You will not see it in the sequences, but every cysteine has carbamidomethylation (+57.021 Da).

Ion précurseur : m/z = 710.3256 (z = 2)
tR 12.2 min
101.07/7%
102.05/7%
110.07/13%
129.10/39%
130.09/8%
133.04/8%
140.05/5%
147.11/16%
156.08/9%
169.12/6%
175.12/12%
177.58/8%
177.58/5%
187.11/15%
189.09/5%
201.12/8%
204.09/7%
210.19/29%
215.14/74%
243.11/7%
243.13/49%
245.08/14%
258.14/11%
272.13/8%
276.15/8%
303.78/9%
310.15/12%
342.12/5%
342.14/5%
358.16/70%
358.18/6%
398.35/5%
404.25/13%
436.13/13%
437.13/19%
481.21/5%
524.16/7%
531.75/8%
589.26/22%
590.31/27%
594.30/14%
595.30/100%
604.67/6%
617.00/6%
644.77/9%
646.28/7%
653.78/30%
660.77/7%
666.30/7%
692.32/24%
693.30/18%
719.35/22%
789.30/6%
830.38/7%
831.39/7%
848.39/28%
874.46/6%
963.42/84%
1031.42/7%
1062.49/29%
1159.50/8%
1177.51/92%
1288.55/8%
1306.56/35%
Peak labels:
- y1, 147.11
- y2, 276.15
- y3, 404.25
- y5, 590.31
- y6, 719.35
- y7, 848.39
- y8, 963.42
- y9, 1062.49
- y9^2+, 531.75
- y10, 1177.51
- y10^2+, 589.26
- y11, 1306.56
- y11^2+, 653.78
- b2, 243.13
- b3, 358.16
- y1-H2O, 129.10
- y1-NH3, 130.09
- y2-H2O, 258.14
- y7-H2O, 830.38
- y10-H2O, 1159.50
- y11-H2O, 1288.55
- y11-H2O^2+, 644.77
- a2, 215.14
- ED internal, 245.08
- imm E, 102.05
Match: IEDVDEEGEKEK - 0.99
Modifications: none; Elemental formula: C58H94N14O27; Calculated mass: 1418.6413 Da; Error: -3.3 ppm; Cleavages seen: 10 of 11; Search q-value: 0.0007; Source protein: Heat shock protein HSP 90-alpha-like (LOC116301725, A0A6P8IJR4); Location: 256-267; Observed mass: 1418.637 Da; Stretches of unproven order: G8-E9

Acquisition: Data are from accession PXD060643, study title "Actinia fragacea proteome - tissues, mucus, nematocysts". The sample was sourced from Actinia fragacea. Sample details: extract: SDT buffer protein extract, trypsin digest. Proteolytic enzyme: trypsin. Fragment spectra were generated by HCD and measured on Q Exactive HF.